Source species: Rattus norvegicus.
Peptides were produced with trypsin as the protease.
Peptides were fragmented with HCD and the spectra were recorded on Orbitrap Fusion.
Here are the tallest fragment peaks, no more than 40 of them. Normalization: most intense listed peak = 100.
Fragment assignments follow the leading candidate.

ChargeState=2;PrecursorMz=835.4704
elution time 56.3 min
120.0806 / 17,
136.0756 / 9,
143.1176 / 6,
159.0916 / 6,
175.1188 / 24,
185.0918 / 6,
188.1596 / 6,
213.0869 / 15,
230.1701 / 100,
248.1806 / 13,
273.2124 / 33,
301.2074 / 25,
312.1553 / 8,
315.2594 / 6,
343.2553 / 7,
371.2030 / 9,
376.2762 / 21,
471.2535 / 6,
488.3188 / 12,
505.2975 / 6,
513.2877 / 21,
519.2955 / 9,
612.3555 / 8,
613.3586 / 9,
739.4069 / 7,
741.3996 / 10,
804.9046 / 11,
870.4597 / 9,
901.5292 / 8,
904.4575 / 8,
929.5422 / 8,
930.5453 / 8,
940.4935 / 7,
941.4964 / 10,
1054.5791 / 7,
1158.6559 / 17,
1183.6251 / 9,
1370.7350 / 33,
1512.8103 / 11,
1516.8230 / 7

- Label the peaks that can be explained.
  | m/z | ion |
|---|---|
| 175.1188 | y1 |
| 488.3188 | y4 |
| 929.5422 | y8 |
| 301.2074 | b1 |
| 513.2877 | b3 |
| 612.3555 | b4 |
| 741.3996 | b5 |
| 940.4935 | b7 |
| 273.2124 | a1 |
| 312.1553 | int. PDV |
| 230.1701 | whole tag |
| 930.5453 | y8 13C |

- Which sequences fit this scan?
    (+229.16)-APDVEQAIEVLTR: confident, 99%

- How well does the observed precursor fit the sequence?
  Taking 835.4697 as the calculated m/z, the error equals +0.8 ppm.

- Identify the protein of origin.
  Homeobox protein cut-like (Cux1, A0A8I6G4D0), residues 369 to 381.

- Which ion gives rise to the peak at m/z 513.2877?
  Ion: b3. m/z: 513.2877. Corresponds to the first 3 residues (APD), charge 1+.